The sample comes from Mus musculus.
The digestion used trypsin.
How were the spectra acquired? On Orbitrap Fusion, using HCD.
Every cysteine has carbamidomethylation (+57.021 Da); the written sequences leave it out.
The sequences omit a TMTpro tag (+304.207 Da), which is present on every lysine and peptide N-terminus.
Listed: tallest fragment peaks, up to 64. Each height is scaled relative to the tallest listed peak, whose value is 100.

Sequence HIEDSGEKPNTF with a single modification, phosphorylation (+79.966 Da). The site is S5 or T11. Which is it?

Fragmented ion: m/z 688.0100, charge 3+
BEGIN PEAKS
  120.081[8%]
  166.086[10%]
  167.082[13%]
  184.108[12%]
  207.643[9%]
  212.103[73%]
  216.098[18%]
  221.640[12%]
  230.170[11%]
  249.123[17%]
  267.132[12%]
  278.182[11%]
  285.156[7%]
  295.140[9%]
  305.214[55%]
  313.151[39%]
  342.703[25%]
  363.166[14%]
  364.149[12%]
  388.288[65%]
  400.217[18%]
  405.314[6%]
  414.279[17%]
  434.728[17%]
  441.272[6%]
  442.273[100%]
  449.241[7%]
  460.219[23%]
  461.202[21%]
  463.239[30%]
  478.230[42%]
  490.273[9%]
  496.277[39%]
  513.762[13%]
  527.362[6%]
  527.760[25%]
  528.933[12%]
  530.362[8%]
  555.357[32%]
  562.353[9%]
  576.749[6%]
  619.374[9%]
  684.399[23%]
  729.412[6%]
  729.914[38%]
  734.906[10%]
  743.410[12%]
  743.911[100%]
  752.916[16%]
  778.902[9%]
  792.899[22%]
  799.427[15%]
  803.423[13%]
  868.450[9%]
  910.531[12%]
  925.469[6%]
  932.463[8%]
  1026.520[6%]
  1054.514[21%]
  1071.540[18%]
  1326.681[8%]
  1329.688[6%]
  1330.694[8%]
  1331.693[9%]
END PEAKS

S5 fits y4 at 478.230, b8++ at 792.899 and y5 at 910.531; the alternative, T11, fails to. Modification site S5, peptide HIEDS(ph)GEKPNTF.

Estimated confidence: near certain, 99%
Fragment assignments: imm F (120.081), y1 (166.086), int PN-CO (184.108), int PN (212.103), int NT (216.098), b1++ (221.640), y2-H2O (249.123), y2 (267.132), b2++ (278.182), int PNT-H2O (295.140), cleaved tag (305.214), int PNT (313.151), b3++ (342.703), y3-H2O (363.166), y3-NH3 (364.149), b4++ (400.217), a1 (414.279), b5-H3PO4++ (434.728), b1 (442.273), y4-H2O (460.219), y4-NH3 (461.202), b6-H3PO4++ (463.239), y4 (478.230), a2 (527.362), b7-H3PO4++ (527.760), int KP (530.362), b2 (555.357), int EK (562.353), b7++ (576.749), int GEK (619.374), b3 (684.399), b8-H3PO4++ (743.911), b8++ (792.899), b4 (799.427), b5-H3PO4 (868.450), y5 (910.531), b6-H3PO4 (925.469), b7-H3PO4 (1054.514)